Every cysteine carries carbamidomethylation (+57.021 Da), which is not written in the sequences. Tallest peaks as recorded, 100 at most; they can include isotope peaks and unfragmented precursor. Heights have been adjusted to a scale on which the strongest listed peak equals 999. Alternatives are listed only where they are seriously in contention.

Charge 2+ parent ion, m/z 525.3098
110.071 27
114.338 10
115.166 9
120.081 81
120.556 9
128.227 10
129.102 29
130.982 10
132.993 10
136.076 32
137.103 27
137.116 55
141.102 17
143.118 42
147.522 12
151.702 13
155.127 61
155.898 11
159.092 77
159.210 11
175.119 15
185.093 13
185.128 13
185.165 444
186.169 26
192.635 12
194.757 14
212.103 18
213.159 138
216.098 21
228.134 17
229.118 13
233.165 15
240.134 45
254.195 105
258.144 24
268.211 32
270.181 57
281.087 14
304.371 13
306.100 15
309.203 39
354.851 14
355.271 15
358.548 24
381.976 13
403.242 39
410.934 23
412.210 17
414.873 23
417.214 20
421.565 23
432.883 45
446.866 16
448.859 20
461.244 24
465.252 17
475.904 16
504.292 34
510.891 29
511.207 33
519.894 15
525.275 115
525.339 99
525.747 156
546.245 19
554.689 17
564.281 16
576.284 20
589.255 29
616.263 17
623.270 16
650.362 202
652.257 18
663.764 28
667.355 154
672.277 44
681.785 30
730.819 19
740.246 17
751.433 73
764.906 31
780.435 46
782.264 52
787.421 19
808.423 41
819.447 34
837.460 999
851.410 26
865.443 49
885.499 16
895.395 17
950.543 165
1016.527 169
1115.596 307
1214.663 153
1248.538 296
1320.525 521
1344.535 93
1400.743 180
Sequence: VLGIYTFTK[Label:13C(6)15N(2)]
Assignment confidence: confident
Formula: C45[13C]6H80N8[15N]2O13; Monoisotopic mass: 1048.6048 Da; Mass error: +0.2 ppm; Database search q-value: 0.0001; From protein: E3 ubiquitin-protein ligase UBR4 (UBR4, Q5T4S7); Residues: 4852-4860
Fragment annotation: y7 837.460 | a2 185.165 | y8 950.543 | y5 667.355 | b2 213.159 | immonium F 120.081 | y1 155.127 | b3 270.181 | y1-H2O 137.116 | y6 780.435 | y3 403.242 | y7-H2O 819.447 | y4 504.292 | immonium Y 136.076 | a2 13C 186.169

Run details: Organism(s): Homo sapiens. Proteins were proteolysed with trypsin. For these measurements the instrument was Orbitrap Fusion Lumos. These are deconvoluted peaks, so an ion of higher charge, the precursor included, can appear at its 1+ m/z.